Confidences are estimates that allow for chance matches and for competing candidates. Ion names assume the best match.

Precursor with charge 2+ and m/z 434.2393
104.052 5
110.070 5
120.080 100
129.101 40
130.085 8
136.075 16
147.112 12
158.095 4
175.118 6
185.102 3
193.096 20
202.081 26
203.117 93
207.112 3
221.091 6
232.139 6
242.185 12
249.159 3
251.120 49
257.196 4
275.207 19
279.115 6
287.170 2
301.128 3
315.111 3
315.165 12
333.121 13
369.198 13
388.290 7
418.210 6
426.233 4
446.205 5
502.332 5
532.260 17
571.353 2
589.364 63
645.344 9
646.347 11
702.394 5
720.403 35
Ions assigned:
147.112 → y_1
275.207 → y_2
388.290 → y_3
502.332 → y_4
589.364 → y_5
720.403 → y_6
279.115 → b_2
129.101 → y_1-H2O
130.085 → y_1-NH3
257.196 → y_2-H2O
571.353 → y_5-H2O
702.394 → y_6-H2O
251.120 → a_2
202.081 → int SN
242.185 → int LK
315.111 → int MSN-H2O
315.165 → int SNL
333.121 → int MSN
446.205 → int MSNL
104.052 → imm. M
120.080 → imm. F
Matches:
- FMSNLKK (very strong)
Modifications: none | Molecular formula: C39H66N10O10S | Calculated monoisotopic mass: 866.4684 Da | Matched intensity: 65% | Bond coverage: 6 of 6 | Protein's organism: Flavobacterium johnsoniae | Neutral mass: 866.464 Da | Order not shown by the fragments: none

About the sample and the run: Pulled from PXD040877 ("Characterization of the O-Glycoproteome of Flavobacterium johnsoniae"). Species of origin: Flavobacterium johnsoniae UW101. Sample conditions: strain: UW101; material: soluble fraction; extract: SDS-PAGE gel bands, trypsin digest. The digestion used trypsin. MS instrument: Orbitrap Fusion Lumos.